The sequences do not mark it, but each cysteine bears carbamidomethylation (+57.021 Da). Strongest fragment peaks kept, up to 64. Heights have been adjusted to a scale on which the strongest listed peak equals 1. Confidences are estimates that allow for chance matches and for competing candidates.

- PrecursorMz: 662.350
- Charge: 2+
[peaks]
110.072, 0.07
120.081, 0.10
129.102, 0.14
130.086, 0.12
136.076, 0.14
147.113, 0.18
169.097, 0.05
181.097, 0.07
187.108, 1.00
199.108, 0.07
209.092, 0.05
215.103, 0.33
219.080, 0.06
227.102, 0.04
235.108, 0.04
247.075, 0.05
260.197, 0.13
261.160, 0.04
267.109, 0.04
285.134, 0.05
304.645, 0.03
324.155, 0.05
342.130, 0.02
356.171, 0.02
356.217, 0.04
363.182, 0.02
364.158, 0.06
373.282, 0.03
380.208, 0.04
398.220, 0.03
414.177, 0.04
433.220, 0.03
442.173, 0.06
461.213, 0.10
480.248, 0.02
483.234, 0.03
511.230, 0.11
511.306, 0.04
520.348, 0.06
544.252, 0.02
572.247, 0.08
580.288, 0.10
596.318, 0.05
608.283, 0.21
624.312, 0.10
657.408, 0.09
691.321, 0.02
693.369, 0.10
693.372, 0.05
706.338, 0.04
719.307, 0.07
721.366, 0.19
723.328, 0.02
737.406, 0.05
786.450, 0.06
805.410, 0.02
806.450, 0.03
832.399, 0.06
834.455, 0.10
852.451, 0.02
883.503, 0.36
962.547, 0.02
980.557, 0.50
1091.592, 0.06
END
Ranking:
#1 DVEPPEHFILK: 99%
Modifications: none
Calculated mass: 1322.6871 Da
Intensity explained: 77%
Bond coverage: 9 of 10
Neutral mass: 1322.685 Da
Fragment ions: 147.11 [y1], 260.20 [y2], 373.28 [y3], 520.35 [y4], 657.41 [y5], 786.45 [y6], 883.50 [y7], 980.56 [y8], 215.10 [b2], 129.10 [y1-H2O], 130.09 [y1-NH3], 962.55 [y8-H2O], 1091.59 [y9-H2O], 596.32 [y10-NH3++], 580.29 [b10-H2O++], 187.11 [a2], 199.11 [internal-EP-CO], 209.09 [internal-EP-H2O], 227.10 [internal-EP], 261.16 [internal-FI], 267.11 [internal-EH], 285.13 [internal-HF], 324.16 [internal-EPP], 364.16 [internal-PEH], 398.22 [internal-HFI], 414.18 [internal-EHF], 461.21 [internal-PPEH], 511.23 [internal-PEHF], 511.31 [internal-HFIL], 608.28 [internal-PPEHF], 624.31 [internal-PEHFI], 721.37 [internal-PPEHFI], 110.07 [immonium H], 120.08 [immonium F]

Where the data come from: Sample: Mus musculus. Sample conditions: material: small intestine-derived extracellular vesicles; treatment: high-fat diet; extract: ultracentrifugation and sucrose cushion EV pellet. Digestion of the proteins employed trypsin. Analysis was carried out on Q Exactive HF.